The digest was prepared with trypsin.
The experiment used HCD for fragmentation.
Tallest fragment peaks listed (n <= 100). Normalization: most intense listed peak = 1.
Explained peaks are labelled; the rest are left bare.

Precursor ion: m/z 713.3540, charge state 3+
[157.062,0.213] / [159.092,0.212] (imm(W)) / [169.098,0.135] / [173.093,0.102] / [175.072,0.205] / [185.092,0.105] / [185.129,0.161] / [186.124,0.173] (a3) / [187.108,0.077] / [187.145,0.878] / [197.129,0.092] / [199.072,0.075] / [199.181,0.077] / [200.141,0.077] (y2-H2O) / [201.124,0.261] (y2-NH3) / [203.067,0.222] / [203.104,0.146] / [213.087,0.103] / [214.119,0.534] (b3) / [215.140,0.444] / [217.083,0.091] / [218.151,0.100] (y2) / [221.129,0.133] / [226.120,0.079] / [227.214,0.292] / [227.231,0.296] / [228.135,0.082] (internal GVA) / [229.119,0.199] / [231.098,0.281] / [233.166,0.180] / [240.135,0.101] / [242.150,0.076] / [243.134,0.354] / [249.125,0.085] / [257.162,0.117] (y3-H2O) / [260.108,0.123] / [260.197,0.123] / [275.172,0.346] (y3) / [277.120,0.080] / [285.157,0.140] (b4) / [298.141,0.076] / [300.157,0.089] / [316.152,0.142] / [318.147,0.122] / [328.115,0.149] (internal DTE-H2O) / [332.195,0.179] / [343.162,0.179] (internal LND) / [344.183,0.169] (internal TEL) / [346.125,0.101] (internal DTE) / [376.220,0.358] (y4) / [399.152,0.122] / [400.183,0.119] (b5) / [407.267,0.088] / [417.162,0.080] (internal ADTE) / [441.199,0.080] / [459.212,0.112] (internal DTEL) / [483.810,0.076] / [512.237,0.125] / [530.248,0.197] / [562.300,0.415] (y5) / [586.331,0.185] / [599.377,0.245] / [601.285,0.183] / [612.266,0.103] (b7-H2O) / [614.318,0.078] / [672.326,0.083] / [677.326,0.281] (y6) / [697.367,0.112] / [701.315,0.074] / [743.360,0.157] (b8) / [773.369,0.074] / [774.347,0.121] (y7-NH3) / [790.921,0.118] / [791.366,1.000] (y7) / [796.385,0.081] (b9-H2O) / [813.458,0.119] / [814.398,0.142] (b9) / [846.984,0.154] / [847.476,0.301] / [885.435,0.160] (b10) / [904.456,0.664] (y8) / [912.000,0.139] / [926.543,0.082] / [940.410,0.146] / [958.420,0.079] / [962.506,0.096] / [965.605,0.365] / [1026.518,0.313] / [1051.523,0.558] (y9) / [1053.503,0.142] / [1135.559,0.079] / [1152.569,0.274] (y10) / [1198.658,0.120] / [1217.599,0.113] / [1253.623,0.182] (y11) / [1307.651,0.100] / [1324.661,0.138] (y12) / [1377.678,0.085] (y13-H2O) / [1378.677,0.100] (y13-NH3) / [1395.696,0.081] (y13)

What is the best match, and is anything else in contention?
GGVADTELAATTFLNDWTGAK, high, 99%

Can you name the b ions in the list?
b3, b4, b5, b8, b9 and b10.